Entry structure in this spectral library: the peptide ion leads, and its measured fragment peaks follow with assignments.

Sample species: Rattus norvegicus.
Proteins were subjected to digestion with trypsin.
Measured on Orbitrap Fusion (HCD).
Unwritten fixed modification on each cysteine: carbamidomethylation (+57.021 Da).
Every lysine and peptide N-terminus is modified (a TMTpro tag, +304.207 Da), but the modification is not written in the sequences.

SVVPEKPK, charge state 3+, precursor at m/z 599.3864
BEGIN PEAKS
136.076		11
173.150		13
173.500		40
175.119		33
230.170		80
232.177		21
233.180		23
305.214		76 <whole tag>
323.225		23
348.256		13
388.288		39
392.246		39 <b1>
418.299		15
451.320		83 <y1>
473.304		12 <b2-H2O>
491.315		61 <b2>
548.373		100 <y2>
550.388		15
562.389		12 <a3>
590.310		17
590.383		83 <b3>
603.888		50 <y5^2+>
624.894		24 <b6^2+>
659.405		15 <PEK internal>
804.489		13
818.010		14
818.509		28
818.946		12
819.970		12
820.515		35
1038.607		12
1040.611		12
1041.620		16
1042.619		23
1047.641		11
1049.643		14
1050.649		15
1051.651		17
1206.770		40 <y5>
1485.912		17
END PEAKS
P(correct): 99%

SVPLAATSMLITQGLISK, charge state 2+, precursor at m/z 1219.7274
BEGIN PEAKS
173.500		26
183.149		6 <PL-CO internal>
211.144		6 <PL internal>
230.170		21
233.180		9
254.150		10
282.181		7 <PLA internal>
305.214		19 <whole tag>
364.252		9 <a1>
367.234		8
374.236		13
392.246		100 <b1>
445.309		6
451.320		38 <y1>
454.266		6 <PLAAT internal>
463.320		34 <a2>
473.304		22 <b2-H2O>
491.315		86 <b2>
498.295		12
507.301		9
538.352		63 <y2>
573.323		7
651.436		23 <y3>
672.338		6
673.457		8 <a4>
701.451		30 <b4>
764.520		9 <y4>
772.489		28 <b5>
785.420		8
821.541		23 <y5>
843.526		13 <b6>
944.571		7 <b7>
949.599		8 <y6>
1049.615		15
1050.645		20 <y7>
1145.638		6
1162.643		7 <b9>
1163.733		7 <y8>
1275.728		11 <b10>
1276.732		12 <b10 isotope>
END PEAKS
P(correct): 99%

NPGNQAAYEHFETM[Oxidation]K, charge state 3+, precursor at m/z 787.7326
BEGIN PEAKS
136.076		14 <Y immonium>
173.500		20
230.170		26
233.180		12
257.139		10 <HF-CO internal>
267.109		12 <EH internal>
269.124		10 <PGN internal>
285.135		14 <HF internal>
305.214		27 <whole tag>
344.191		18
348.256		39
380.156		10
408.220		44
419.257		100 <b1>
443.738		48
451.320		43 <y1>
508.341		14
524.790		14 <y6-CH4SO^2+>
534.357		21 <y2-CH4SO>
556.790		10 <y6^2+>
573.331		13 <b3>
635.404		30 <y3-CH4SO>
679.840		12
687.375		16 <b4>
693.839		20 <b10^2+>
699.402		17 <y3>
764.447		26 <y4-CH4SO>
766.732		11
767.875		11
815.432		20 <b5>
828.444		12 <y4>
886.468		17 <b6>
911.514		29 <y5-CH4SO>
939.966		12
940.471		20 <b7-NH3>
957.506		28 <b7>
1048.573		13 <y6-CH4SO>
1120.568		10 <b8>
1249.611		16 <b9>
1250.616		17 <b9 isotope>
END PEAKS
P(correct): 99%

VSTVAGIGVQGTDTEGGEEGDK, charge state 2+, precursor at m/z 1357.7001
BEGIN PEAKS
138.055		19
168.066		5
173.500		67
230.170		38
232.177		7
233.181		15
274.093		6
305.215		46 <whole tag>
376.288		40 <a1>
388.289		8
404.283		100 <b1>
444.095		5
451.320		74 <y1>
491.315		36 <b2>
564.368		9 <a3>
566.347		16 <y2>
574.352		24 <b3-H2O>
592.362		68 <b3>
623.368		46 <y3>
663.436		27 <a4>
673.420		18 <b4-H2O>
691.431		71 <b4>
734.400		6 <y4-H2O>
752.411		20 <y4>
762.468		54 <b5>
819.489		67 <b6>
881.453		7 <y5>
904.578		12 <a7>
932.574		35 <b7>
938.475		13 <y6>
989.594		23 <b8>
995.497		33 <y7>
1060.668		8 <a9>
1088.662		16 <b9>
1124.532		5 <y8>
1225.583		14 <y9>
1340.610		7 <y10>
1498.683		8 <y12>
1499.687		15
1610.720		5
END PEAKS
P(correct): 99%

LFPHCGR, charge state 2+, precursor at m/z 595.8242
BEGIN PEAKS
173.500		20
175.119		25 <y1>
207.124		10
230.170		19
233.180		8
235.119		23
241.082		9
298.097		9
305.214		23 <whole tag>
323.225		8
330.206		9
348.256		19
360.155		11
375.144		15 <y3-NH3>
390.304		9 <a1>
392.171		11 <y3>
392.246		9
395.149		10 <PHC internal>
418.298		24 <b1>
424.218		28
426.234		99
451.320		15
463.283		10
464.272		16
469.197		15
470.288		10
480.244		9
565.366		41 <b2>
566.250		16
578.318		100
609.256		31 <y5-NH3>
626.282		27 <y5>
773.351		14 <y6>
1012.478		10
1016.492		9
1018.498		9
1029.505		67
1032.513		32
1033.516		51
1035.525		39
END PEAKS
P(correct): 90%

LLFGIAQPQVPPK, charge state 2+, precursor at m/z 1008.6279
BEGIN PEAKS
173.497		6
173.502		10
175.119		4
226.118		12 <QP internal>
230.170		15
233.180		5
305.214		19 <whole tag>
325.166		15
325.187		9 <PQV internal>
388.288		5
390.304		12 <a1>
418.298		40 <b1>
424.288		7
451.320		61 <y1>
452.283		9
531.382		24 <b2>
548.373		28 <y2>
563.298		4
627.415		4 <y3-H2O>
634.335		4
645.425		100 <y3>
678.451		15 <b3>
717.371		5
735.472		25 <b4>
744.494		6 <y4>
820.561		8 <a5>
839.494		4
848.556		21 <b5>
868.524		9
869.528		14
919.593		15 <b6>
920.597		15 <b6 isotope>
936.620		5
937.623		7
969.605		5 <y6>
970.608		6 <y6 isotope>
1019.657		5 <a7>
1047.651		20 <b7>
1048.654		21 <b7 isotope>
1273.765		4
END PEAKS
P(correct): 99%